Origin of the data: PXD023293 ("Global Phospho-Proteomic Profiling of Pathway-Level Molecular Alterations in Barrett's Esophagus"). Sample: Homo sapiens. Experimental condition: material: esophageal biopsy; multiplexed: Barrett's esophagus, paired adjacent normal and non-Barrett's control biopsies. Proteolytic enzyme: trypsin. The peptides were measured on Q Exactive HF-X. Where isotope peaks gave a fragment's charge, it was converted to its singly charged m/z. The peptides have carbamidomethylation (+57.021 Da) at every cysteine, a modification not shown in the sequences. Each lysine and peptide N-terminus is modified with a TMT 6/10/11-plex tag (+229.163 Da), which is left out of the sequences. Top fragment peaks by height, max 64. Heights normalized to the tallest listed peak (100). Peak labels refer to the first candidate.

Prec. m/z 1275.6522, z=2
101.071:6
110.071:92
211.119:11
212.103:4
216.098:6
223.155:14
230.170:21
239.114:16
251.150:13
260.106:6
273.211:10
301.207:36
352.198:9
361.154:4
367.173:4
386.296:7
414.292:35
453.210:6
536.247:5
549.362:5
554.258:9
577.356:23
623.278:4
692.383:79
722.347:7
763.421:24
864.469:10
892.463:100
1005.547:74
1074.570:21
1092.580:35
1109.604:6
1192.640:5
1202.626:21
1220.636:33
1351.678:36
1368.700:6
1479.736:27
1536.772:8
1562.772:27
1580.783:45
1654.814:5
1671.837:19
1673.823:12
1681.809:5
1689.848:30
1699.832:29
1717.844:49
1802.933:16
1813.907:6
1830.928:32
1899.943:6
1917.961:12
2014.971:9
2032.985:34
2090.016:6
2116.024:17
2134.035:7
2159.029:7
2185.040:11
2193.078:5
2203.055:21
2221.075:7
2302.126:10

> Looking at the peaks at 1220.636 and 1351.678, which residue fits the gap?
That is a gap of 131.042, so it matches methionine (M) (residue mass 131.040).

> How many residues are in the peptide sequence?
Length: 21 residues.

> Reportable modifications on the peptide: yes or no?
No modifications to list.

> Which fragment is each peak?
b1 (301.207) | b2 (414.292) | b3 (577.356) | b4 (692.383) | b5 (763.421) | b6 (892.463) | b7 (1005.547) | b8 (1092.580) | b9 (1220.636) | b10 (1351.678) | b11 (1479.736) | b12 (1580.783) | b13 (1717.844) | b14 (1830.928) | b15 (1917.961) | b16 (2032.985) | b17 (2134.035) | b18 (2221.075) | b8-H2O (1074.570) | b9-H2O (1202.626) | b12-H2O (1562.772) | b13-H2O (1699.832) | b14-NH3 (1813.907) | b15-H2O (1899.943) | b16-H2O (2014.971) | b17-H2O (2116.024) | b18-H2O (2203.055) | b19-H2O (2302.126) | a1 (273.211) | a2 (386.296) | a3 (549.362) | a6 (864.469) | a9 (1192.640) | a13 (1689.848) | a14 (1802.933) | a18 (2193.078) | int(TH-CO) (211.119) | int(SQ) (216.098) | int(HI-CO) (223.155) | int(TH) (239.114) | int(HI) (251.150) | int(QM) (260.106) | int(THI) (352.198) | int(MQT) (361.154) | int(QTH) (367.173) | int(HISD) (453.210) | Q immonium (101.071) | H immonium (110.071) | cleaved tag (230.170)

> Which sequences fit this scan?
ALYDAELSQMQTHISDTSVVL
Chance of being right: 99%

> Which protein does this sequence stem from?
Keratin, type II cytoskeletal 6A (KRT6A, P02538), residues 300 to 320; number of other genes with the same peptide: 2.

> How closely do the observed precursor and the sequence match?
Error in ppm: +0.5 (calculated m/z 1275.6516).

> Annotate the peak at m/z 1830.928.
The m/z 1830.928 peak is b14, meaning the first 14 residues (ALYDAELSQMQTHI), charge 1+.

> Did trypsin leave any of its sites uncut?
It has none.